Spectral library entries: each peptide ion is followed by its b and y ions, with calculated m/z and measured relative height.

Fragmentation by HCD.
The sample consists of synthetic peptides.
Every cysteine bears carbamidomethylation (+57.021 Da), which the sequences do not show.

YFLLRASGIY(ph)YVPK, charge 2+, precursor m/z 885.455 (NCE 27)
147.113 : 0.050 y1
244.166 : 1.000 y2
311.139 : 0.030 b2
343.234 : 0.050 y3
506.297 : 0.010 y4
632.810 : 0.250 b10^2+
673.847 : 0.010 y11^2+
693.408 : 0.030 b5
714.342 : 0.080 b11^2+
730.389 : 0.030 y12^2+
749.327 : 0.020 y5
763.876 : 0.030 b12^2+
764.445 : 0.030 b6
851.477 : 0.040 b7
908.499 : 0.020 b8
919.432 : 0.020 y7
1006.465 : 0.020 y8
1021.583 : 0.050 b9
1077.502 : 0.020 y9
1264.613 : 0.090 b10
1427.676 : 0.090 b11
1526.744 : 0.600 b12

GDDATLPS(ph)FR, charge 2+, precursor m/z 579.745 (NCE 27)
173.056 : 0.260 b2
175.119 : 0.240 y1
288.083 : 0.870 b3
322.187 : 0.200 y2
359.120 : 0.360 b4
460.167 : 0.300 b5
489.186 : 0.160 y3
573.251 : 0.210 b6
586.238 : 1.000 y4
699.323 : 0.580 y5
800.370 : 0.680 y6

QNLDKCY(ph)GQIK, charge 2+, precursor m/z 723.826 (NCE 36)
147.113 : 1.000 y1
243.109 : 0.240 b2
260.197 : 0.380 y2
445.277 : 0.240 y4
488.720 : 0.240 y7^2+
530.202 : 0.090 b8^2+
546.233 : 0.210 y8^2+
688.307 : 0.250 y5
848.337 : 0.760 y6
976.432 : 0.320 y7
1059.396 : 0.100 b8
1091.459 : 0.370 y8

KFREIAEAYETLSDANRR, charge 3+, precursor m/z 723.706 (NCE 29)
175.119 : 0.290 y1
258.654 : 0.660 y4^2+
316.167 : 0.040 y5^2+
359.683 : 0.040 y6^2+
416.225 : 0.020 y7^2+
432.272 : 0.050 b3
437.743 : 0.020 b7^2+
466.749 : 0.240 y8^2+
473.261 : 0.090 b8^2+
516.300 : 0.050 y4
531.270 : 0.020 y9^2+
554.793 : 0.050 b9^2+
561.314 : 0.020 b4
619.314 : 0.060 b10^2+
648.321 : 0.180 y11^2+
669.838 : 0.090 b11^2+
718.359 : 1.000 y6
726.380 : 0.040 b12^2+
748.360 : 0.060 y13^2+
804.902 : 0.080 y14^2+
869.424 : 0.100 y15^2+
874.478 : 0.070 b7
945.515 : 0.070 b8
998.000 : 0.040 b17^2+
1237.621 : 0.060 b10

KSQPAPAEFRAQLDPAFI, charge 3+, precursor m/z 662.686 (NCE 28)
132.102 : 0.240 y1
279.170 : 0.460 y2
344.193 : 0.070 b3
447.260 : 0.060 y4
512.283 : 0.050 b5
556.796 : 0.010 b10^2+
656.344 : 0.040 b12^2+
680.373 : 0.010 b7
712.886 : 0.060 b13^2+
770.399 : 0.660 b14^2+
809.415 : 0.010 b8
818.926 : 0.040 b15^2+
854.444 : 1.000 b16^2+
927.979 : 0.200 b17^2+
929.478 : 0.020 y17^2+

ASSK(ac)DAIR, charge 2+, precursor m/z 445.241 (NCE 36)
159.076 : 0.140 b2
175.119 : 0.400 y1
288.203 : 0.100 y2
322.690 : 0.100 y5^2+
359.240 : 0.520 y3
366.206 : 0.040 y6^2+
474.267 : 1.000 y4
644.373 : 0.380 y5
731.405 : 0.430 y6
818.437 : 0.130 y7

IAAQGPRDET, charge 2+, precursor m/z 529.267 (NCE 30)
120.066 : 0.190 y1
185.128 : 0.730 b2
256.166 : 0.170 b3
384.224 : 0.070 b4
401.688 : 0.110 y7^2+
437.207 : 0.130 y8^2+
469.738 : 0.040 b9^2+
617.289 : 0.220 y5
674.310 : 1.000 y6
802.369 : 0.420 y7
873.406 : 0.920 y8
938.469 : 0.040 b9
944.443 : 0.580 y9

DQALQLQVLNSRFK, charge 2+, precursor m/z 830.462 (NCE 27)
147.113 : 0.030 y1
244.093 : 0.520 b2
294.181 : 0.040 y2
315.130 : 1.000 b3
428.214 : 0.430 b4
450.282 : 0.060 y3
537.314 : 0.210 y4
552.830 : 0.030 y9^2+
556.273 : 0.230 b5
616.859 : 0.120 y10^2+
651.357 : 0.390 y5
669.357 : 0.250 b6
673.401 : 0.250 y11^2+
708.920 : 0.330 y12^2+
764.441 : 0.600 y6
772.949 : 0.440 y13^2+
797.415 : 0.080 b7
863.510 : 0.380 y7
896.484 : 0.110 b8
991.568 : 0.760 y8
1009.568 : 0.060 b9
1104.652 : 0.690 y9
1232.711 : 0.580 y10
1345.795 : 0.100 y11
1416.832 : 0.090 y12

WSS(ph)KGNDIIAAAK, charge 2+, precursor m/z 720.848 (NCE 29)
147.113 : 0.460 y1
218.150 : 0.580 y2
274.119 : 0.150 b2
289.187 : 0.480 y3
360.224 : 0.660 y4
441.117 : 0.080 b3
473.308 : 0.270 y5
484.697 : 0.060 b8^2+
500.793 : 0.250 y10^2+
541.239 : 0.070 b9^2+
569.212 : 0.100 b4
576.758 : 0.150 b10^2+
584.292 : 0.290 y11^2+
586.392 : 0.310 y6
612.276 : 0.070 b11^2+
627.808 : 0.070 y12^2+
647.795 : 0.040 b12^2+
701.419 : 0.150 y7
815.462 : 0.250 y8
855.303 : 0.090 b7
872.484 : 1.000 y9
968.387 : 0.150 b8
1000.579 : 0.270 y10
1081.471 : 0.060 b9
1152.509 : 0.080 b10
1167.577 : 0.080 y11
1223.546 : 0.110 b11
1254.609 : 0.070 y12
1294.583 : 0.090 b12

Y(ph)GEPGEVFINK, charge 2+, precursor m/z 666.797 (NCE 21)
147.113 : 0.040 y1
261.156 : 0.170 y2
301.058 : 0.430 b2
374.240 : 0.090 y3
430.101 : 0.320 b3
452.250 : 0.240 y8^2+
516.772 : 0.040 y9^2+
521.308 : 0.180 y4
527.154 : 0.020 b4
545.282 : 0.020 y10^2+
620.377 : 0.100 y5
713.218 : 0.080 b6
749.419 : 0.020 y6
806.441 : 0.040 y7
812.286 : 0.130 b7
903.493 : 1.000 y8
959.355 : 0.070 b8
1072.439 : 0.110 b9
1186.482 : 0.030 b10

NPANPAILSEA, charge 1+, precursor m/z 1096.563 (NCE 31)
212.103 : 0.590 b2
283.140 : 1.000 b3
397.183 : 0.870 b4
565.273 : 0.430 b6
678.357 : 0.490 b7
700.388 : 0.360 y7
791.441 : 0.130 b8